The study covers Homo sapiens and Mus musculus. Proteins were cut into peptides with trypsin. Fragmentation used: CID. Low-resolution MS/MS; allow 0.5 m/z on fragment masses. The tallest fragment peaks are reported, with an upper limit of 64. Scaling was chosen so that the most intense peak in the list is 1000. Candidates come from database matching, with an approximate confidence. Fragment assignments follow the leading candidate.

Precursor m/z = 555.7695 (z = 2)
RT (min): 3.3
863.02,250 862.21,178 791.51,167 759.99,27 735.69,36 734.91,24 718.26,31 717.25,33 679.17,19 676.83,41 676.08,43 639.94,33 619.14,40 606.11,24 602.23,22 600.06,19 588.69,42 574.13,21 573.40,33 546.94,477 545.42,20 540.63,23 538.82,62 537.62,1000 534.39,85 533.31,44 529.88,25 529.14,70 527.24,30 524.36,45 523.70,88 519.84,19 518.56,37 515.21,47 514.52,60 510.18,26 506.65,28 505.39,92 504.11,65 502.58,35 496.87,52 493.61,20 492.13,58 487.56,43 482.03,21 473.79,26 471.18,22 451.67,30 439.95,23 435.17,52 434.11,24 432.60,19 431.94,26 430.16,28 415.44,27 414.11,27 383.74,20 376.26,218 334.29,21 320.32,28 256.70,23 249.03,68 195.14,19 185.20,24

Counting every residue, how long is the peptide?
A total of 8 residues.

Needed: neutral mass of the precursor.
1109.524 Da, the result of (m/z minus 1.00728) times 2.

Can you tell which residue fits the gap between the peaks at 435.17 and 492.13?
They sit 56.96 apart, and that matches glycine (G) (residue mass 57.02).

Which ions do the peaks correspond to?
376.26 y1 +K(tmt); 505.39 y2 +E; 791.51 y5 +DGN; 862.21 y6 +A; 249.03 b2 +TM(ox); 435.17 b4 +AD; 492.13 b5 +G; 606.11 b6 +N; 717.25 b7-H2O; 546.94 precursor-H2O++

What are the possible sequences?
TM(ox)ADGNEK(tmt)
Est. probability: 0.99
Other possibilities: none close

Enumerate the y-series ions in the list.
y1, y2, y5 and y6.

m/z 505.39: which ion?
It is y2 at m/z 505.39: the last 2 residues (EK), charge 1+.

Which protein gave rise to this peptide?
14-3-3 protein eta (YWHAH, Q04917, Homo sapiens), residues 70 to 77 (other genes whose proteins hold it: 1).